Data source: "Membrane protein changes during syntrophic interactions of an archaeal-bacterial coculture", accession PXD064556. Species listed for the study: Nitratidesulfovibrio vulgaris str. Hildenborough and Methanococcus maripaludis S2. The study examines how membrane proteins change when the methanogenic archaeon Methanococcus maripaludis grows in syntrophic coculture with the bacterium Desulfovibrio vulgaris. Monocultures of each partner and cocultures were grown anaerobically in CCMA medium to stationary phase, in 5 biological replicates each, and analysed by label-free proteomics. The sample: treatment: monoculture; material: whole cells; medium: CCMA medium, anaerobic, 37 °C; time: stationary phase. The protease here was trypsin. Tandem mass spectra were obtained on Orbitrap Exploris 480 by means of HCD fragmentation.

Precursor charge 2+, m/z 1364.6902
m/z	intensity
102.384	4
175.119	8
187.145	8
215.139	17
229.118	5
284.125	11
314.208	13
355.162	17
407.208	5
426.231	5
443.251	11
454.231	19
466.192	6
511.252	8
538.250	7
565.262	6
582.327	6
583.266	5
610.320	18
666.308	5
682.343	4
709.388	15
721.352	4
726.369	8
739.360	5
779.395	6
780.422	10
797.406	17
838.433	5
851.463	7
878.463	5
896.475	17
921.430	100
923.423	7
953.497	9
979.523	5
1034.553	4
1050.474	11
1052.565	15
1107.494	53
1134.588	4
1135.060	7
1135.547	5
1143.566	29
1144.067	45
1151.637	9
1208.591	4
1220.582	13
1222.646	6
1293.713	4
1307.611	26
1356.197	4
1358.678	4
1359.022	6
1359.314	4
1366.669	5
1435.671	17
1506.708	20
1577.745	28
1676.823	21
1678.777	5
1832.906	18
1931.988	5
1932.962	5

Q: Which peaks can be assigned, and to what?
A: 921.430 y8, 1107.494 y10, 1144.067 y23++ iso1, 1143.566 y23++, 1577.745 y15, 1307.611 y12, 1676.823 y16, 1506.708 y14, 454.231 internal PGEAV, 1832.906 y18, 215.139 b2, 896.475 b9, 355.162 internal PGEA, 1435.671 y13, 797.406 b8, 1052.565 b11, 314.208 b3, 1220.582 y11, 284.125 internal EPG, 443.251 b4, 1050.474 y9, 953.497 b10, 1151.637 b12, 175.119 y1, 187.145 a2, 726.369 b7, 511.252 internal PGEAVG, 538.250 y4, 1135.060 y23-NH3++, 779.395 b8-H2O, 666.308 y5, 407.208 y3, 229.118 internal VE, 878.463 b9-H2O, 1931.988 y19, 1034.553 b11-H2O, 1293.713 b14

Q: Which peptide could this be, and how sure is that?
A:
* TLVEPGEAVGVVAAQSIGEPGTQMTMR	secure, 99%